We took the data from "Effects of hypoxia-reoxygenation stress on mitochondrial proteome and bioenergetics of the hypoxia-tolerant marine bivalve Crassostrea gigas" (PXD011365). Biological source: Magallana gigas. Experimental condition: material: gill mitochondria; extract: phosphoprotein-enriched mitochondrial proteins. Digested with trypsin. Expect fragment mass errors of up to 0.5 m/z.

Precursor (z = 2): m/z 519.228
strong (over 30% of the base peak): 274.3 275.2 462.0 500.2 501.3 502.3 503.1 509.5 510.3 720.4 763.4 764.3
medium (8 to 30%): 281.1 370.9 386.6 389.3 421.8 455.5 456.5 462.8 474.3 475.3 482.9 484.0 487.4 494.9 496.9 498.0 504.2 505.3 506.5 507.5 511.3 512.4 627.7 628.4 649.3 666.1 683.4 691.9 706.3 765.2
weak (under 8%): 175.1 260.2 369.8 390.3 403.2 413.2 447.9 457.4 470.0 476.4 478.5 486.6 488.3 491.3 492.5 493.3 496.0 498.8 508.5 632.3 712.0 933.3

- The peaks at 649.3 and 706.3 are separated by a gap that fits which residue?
  Gap of 57.0 observed, consistent with residue mass 57.0 for glycine (G).

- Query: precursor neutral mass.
  1036.441 Da, calculated as (m/z − 1.00728) × 2.

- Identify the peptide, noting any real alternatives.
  {"NC[+57.0215]GGM[+15.9949]IDVR": "near certain, 99%"}

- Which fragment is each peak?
  y1	175.1
y2	274.3
y3	389.3
y4	502.3
y5	649.3
y6	706.3
y7	763.4
prec-18^2+	510.3
y3 iso1	390.3

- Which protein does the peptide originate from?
  Ganglioside GM2 activator (CGI_10018864, K1QVY2), residues 73 to 81; number of other genes with the same peptide: 2.

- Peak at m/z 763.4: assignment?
  At m/z 763.4 the ion is y7, which denotes the last 7 residues (GGMIDVR), charge 1+.

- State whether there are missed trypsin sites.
  None present.

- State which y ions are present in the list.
  y1, y2, y3, y4, y5, y6 and y7.